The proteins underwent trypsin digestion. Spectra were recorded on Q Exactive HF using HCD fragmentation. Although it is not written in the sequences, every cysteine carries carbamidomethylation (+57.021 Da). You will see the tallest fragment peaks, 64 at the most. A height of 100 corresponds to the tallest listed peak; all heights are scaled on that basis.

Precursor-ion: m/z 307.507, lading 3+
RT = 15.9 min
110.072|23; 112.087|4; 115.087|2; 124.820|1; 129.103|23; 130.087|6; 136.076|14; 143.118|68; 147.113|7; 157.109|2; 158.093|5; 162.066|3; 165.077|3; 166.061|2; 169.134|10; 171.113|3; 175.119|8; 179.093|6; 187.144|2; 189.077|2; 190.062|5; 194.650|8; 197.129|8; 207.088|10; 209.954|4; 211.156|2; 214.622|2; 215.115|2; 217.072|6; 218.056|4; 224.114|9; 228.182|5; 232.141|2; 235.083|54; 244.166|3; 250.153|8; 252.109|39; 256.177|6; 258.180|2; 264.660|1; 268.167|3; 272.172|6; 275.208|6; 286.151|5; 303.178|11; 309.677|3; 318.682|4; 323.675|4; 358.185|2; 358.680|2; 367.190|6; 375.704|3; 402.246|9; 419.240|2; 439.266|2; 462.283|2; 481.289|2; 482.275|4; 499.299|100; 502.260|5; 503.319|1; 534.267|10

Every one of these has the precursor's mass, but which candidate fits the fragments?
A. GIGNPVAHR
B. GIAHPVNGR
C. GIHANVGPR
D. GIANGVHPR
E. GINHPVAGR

Candidate E. Series b and y, matched ions: 4 for A, 4 for B, 4 for C, 4 for D and 9 for E.

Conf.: 0.99
Peak identities: 110.072 -> imm(H) | 112.087 -> imm(R-NH3) | 143.118 -> a2+ | 157.109 -> y1-H2O+ | 158.093 -> y1-NH3+ | 169.134 -> int(PV-CO) | 171.113 -> b2+ | 175.119 -> y1+ | 197.129 -> int(PV) | 215.115 -> y2-NH3+ | 224.114 -> int(NH-CO) | 232.141 -> y2+ | 250.153 -> y5++ | 252.109 -> int(NH) | 268.167 -> int(PVA) | 286.151 -> y3-NH3+ | 303.178 -> y3+ | 318.682 -> y6++ | 367.190 -> y7-NH3++ | 375.704 -> y7++ | 402.246 -> y4+ | 482.275 -> y5-NH3+ | 499.299 -> y5+